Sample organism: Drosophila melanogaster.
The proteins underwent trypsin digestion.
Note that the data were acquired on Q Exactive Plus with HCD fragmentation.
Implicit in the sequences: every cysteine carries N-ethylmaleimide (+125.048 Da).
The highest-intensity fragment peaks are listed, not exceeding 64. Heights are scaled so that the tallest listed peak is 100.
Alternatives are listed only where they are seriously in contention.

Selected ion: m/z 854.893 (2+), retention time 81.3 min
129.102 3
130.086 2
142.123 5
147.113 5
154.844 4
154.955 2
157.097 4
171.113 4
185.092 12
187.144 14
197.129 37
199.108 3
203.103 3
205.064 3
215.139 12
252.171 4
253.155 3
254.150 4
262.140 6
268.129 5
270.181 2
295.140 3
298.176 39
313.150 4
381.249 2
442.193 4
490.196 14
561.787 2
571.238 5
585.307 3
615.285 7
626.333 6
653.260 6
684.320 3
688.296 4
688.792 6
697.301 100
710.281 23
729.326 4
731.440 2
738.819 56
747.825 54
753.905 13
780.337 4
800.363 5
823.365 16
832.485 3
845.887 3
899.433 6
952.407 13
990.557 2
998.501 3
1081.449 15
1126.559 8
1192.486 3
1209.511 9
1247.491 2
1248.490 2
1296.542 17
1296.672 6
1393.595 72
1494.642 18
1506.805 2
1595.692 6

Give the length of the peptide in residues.
The peptide is 14 residues long.

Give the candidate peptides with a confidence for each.
ITTPSQEELGYCDK
Chance of being right: 0.99

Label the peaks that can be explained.
129.102 is y1-H2O, 130.086 is y1-NH3, 147.113 is y1, 157.097 is int. PS-CO, 171.113 is int. LG, 185.092 is int. PS, 187.144 is a2, 197.129 is b2-H2O, 199.108 is int. TP, 203.103 is int. TT, 215.139 is b2, 262.140 is y2, 295.140 is int. PSQ-H2O, 298.176 is b3-H2O, 313.150 is int. PSQ, 442.193 is int. PSQE, 490.196 is y3, 571.238 is int. PSQEE, 653.260 is y4, 684.320 is int. PSQEEL, 688.296 is y11-H2O++, 688.792 is y11-NH3++, 697.301 is y11++, 710.281 is y5, 738.819 is y12-H2O++, 747.825 is y12++, 823.365 is y6, 845.887 is prec-H2O++, 952.407 is y7, 1081.449 is y8, 1192.486 is y9-NH3, 1209.511 is y9, 1296.542 is y10, 1393.595 is y11, 1494.642 is y12, 1595.692 is y13

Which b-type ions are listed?
b2.

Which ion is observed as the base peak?
For m/z 697.301, the assignment is y11++: the last 11 residues (PSQEELGYCDK), charge 2+.

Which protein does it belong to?
T-complex protein 1 subunit theta (CCT8, Q7K3J0), residues 336 to 349.